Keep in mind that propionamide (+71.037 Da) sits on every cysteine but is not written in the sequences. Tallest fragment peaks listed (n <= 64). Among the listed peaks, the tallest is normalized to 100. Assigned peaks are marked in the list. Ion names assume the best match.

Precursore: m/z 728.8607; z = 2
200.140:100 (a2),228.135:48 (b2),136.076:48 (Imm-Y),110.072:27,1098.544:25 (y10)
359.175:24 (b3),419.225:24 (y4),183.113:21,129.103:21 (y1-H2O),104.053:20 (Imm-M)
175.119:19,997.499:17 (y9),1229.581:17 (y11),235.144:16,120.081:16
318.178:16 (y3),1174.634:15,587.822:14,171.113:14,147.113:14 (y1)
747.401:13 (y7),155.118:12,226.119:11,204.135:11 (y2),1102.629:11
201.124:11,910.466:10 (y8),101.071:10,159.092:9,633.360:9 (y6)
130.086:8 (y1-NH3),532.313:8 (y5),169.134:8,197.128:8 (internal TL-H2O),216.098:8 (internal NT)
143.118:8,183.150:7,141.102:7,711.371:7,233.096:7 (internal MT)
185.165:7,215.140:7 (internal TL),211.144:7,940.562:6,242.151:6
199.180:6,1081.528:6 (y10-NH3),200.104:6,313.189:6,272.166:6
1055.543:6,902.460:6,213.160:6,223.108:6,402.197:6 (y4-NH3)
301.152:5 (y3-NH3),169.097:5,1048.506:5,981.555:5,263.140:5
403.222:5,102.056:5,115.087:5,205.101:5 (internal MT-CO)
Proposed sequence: NLMTSYNTLTNGK
Certainty: 99%
Mods: none
Calculated mass: 1455.7028 Da
Precursor error: +2.8 ppm
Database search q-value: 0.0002
Measured neutral mass: 1455.707 Da
Residues the ladder does not order: N1-L2

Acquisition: The protease used was trypsin. Spectra from Q Exactive.